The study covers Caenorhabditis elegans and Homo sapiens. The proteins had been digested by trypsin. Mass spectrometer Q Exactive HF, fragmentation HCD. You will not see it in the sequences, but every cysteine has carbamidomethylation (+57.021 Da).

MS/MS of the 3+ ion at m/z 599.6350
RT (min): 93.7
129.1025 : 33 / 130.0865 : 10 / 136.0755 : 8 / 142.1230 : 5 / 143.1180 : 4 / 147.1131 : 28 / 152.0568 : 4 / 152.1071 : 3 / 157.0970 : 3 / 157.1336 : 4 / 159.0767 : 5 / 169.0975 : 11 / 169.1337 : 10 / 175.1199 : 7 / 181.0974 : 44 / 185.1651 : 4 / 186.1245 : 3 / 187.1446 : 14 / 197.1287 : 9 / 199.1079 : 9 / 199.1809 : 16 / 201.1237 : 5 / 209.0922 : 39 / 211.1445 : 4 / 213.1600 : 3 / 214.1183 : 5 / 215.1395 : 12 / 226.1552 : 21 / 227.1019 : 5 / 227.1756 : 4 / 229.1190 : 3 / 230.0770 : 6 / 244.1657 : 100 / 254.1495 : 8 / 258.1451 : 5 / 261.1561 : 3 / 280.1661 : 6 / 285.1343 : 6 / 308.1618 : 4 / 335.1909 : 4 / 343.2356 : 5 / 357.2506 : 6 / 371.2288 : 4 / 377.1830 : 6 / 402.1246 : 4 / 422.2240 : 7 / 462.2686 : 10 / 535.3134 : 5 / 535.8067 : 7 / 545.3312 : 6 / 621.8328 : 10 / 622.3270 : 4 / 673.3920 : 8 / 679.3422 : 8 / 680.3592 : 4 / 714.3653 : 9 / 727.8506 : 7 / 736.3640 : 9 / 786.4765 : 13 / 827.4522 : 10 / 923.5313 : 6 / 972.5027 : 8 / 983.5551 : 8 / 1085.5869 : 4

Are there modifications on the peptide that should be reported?
No reportable modification.

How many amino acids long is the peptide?
Number of residues: 16.

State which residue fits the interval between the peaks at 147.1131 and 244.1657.
The gap is 97.0526, which matches proline (P), residue mass 97.0528.

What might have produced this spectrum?
EPVNDGDFHLQSTLPK [confident, 99%]

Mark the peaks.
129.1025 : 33 y1-H2O / 130.0865 : 10 y1-NH3 / 136.0755 : 8 n/a / 142.1230 : 5 n/a / 143.1180 : 4 n/a / 147.1131 : 28 y1 / 152.0568 : 4 n/a / 152.1071 : 3 n/a / 157.0970 : 3 n/a / 157.1336 : 4 n/a / 159.0767 : 5 n/a / 169.0975 : 11 n/a / 169.1337 : 10 internal-PV-CO / 175.1199 : 7 n/a / 181.0974 : 44 n/a / 185.1651 : 4 n/a / 186.1245 : 3 internal-VN-CO / 187.1446 : 14 internal-TL-CO / 197.1287 : 9 internal-PV / 199.1079 : 9 a2 / 199.1809 : 16 n/a / 201.1237 : 5 n/a / 209.0922 : 39 b2-H2O / 211.1445 : 4 internal-LP / 213.1600 : 3 n/a / 214.1183 : 5 internal-VN / 215.1395 : 12 internal-TL / 226.1552 : 21 y2-H2O / 227.1019 : 5 b2 / 227.1756 : 4 n/a / 229.1190 : 3 n/a / 230.0770 : 6 internal-ND / 244.1657 : 100 y2 / 254.1495 : 8 n/a / 258.1451 : 5 n/a / 261.1561 : 3 n/a / 280.1661 : 6 n/a / 285.1343 : 6 internal-FH / 308.1618 : 4 b3-H2O / 335.1909 : 4 n/a / 343.2356 : 5 n/a / 357.2506 : 6 y3 / 371.2288 : 4 n/a / 377.1830 : 6 n/a / 402.1246 : 4 internal-NDGD / 422.2240 : 7 n/a / 462.2686 : 10 y8^2 / 535.3134 : 5 n/a / 535.8067 : 7 y9^2 / 545.3312 : 6 y5 / 621.8328 : 10 y11^2 / 622.3270 : 4 n/a / 673.3920 : 8 y6 / 679.3422 : 8 y12^2 / 680.3592 : 4 n/a / 714.3653 : 9 n/a / 727.8506 : 7 y13-NH3^2 / 736.3640 : 9 y13^2 / 786.4765 : 13 y7 / 827.4522 : 10 n/a / 923.5313 : 6 y8 / 972.5027 : 8 n/a / 983.5551 : 8 n/a / 1085.5869 : 4 n/a

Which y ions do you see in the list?
y1, y2, y3, y5, y6, y7, y8, y9, y11, y12 and y13.